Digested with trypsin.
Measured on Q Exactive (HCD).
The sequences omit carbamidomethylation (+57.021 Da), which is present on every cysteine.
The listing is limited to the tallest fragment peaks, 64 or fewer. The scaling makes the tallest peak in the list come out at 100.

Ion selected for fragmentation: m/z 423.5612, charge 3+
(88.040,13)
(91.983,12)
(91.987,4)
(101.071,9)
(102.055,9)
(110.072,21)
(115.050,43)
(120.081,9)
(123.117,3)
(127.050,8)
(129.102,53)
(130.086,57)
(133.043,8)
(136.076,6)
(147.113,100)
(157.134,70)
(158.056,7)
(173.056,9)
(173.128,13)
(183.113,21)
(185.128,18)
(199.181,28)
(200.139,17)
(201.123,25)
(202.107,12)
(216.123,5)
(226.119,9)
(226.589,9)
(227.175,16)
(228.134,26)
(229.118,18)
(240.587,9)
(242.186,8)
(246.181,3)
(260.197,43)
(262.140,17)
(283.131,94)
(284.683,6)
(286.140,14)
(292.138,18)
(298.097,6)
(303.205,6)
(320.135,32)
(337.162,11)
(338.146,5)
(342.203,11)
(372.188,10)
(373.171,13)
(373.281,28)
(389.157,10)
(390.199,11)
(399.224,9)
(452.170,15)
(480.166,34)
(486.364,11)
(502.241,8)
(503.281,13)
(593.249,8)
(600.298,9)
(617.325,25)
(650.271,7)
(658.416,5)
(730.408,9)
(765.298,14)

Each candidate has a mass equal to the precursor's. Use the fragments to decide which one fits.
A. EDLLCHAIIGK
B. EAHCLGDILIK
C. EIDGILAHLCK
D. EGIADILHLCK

Answer: B
Matched b and y ion counts: 1 for A, 6 for B, 1 for C and 1 for D.

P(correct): 0.99
Fragment assignments: y1 at 147.113, y2 at 260.197, y3 at 373.281, y4 at 486.364, y6 at 658.416, b3 at 338.146, y1-H2O at 129.102, y1-NH3 at 130.086, y2-H2O at 242.186, b3-H2O at 320.135, b4-H2O at 480.166, b4-H2O++ at 240.587, b5-H2O at 593.249, b6-H2O at 650.271, b7-H2O at 765.298, a1 at 102.055, int. LGD at 286.140, int. DIL at 342.203, int. LGDI at 399.224, imm(D) at 88.040, imm(H) at 110.072, imm(C(cam)) at 133.043